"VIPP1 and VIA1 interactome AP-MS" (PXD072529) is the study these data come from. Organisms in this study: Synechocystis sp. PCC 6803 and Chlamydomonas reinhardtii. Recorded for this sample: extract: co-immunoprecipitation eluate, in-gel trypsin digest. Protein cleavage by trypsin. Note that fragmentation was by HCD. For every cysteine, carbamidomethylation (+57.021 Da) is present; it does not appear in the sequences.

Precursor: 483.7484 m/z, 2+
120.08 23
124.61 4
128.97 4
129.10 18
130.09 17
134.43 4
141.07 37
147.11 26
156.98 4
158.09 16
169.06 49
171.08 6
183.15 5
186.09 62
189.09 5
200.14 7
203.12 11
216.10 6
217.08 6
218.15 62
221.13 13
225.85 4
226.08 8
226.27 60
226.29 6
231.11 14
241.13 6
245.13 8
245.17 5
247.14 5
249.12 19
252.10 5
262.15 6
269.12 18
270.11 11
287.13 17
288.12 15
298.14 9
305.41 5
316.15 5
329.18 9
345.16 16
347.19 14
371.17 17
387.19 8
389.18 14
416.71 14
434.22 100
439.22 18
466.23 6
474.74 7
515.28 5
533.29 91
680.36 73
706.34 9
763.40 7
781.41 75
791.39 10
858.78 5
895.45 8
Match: ANTFVSEAK
Posterior probability: 0.99
Modified residues: none
Monoisotopic mass: 965.4818 Da
Precursor mass error: +0.5 ppm
Bonds covered: 8 of 8
From protein: malate dehydrogenase (MDH2, P93106)
Location: 189-197
Organism: Chlamydomonas reinhardtii
Measured neutral mass: 965.482 Da
Marked peaks: 120.08: Imm-F, 129.10: y1-H2O, 130.09: y1-NH3, 147.11: y1, 158.09: a2, 169.06: b2-NH3, 186.09: b2, 189.09: SE-CO internal, 200.14: y2-H2O, 216.10: NT internal, 217.08: SE internal, 218.15: y2, 221.13: TF-CO internal, 231.11: TF-H2O internal, 247.14: FV internal, 249.12: TF internal, 269.12: b3-H2O, 270.11: b3-NH3, 287.13: b3, 288.12: SEA internal, 298.14: VSE-H2O internal, 316.15: VSE internal, 329.18: y3-H2O, 347.19: y3, 387.19: VSEA internal, 434.22: y4, 439.22: y8-H2O 2+, 474.74: precursor-H2O 2+, 515.28: y5-H2O, 533.29: y5, 680.36: y6, 763.40: y7-H2O, 781.41: y7, 895.45: y8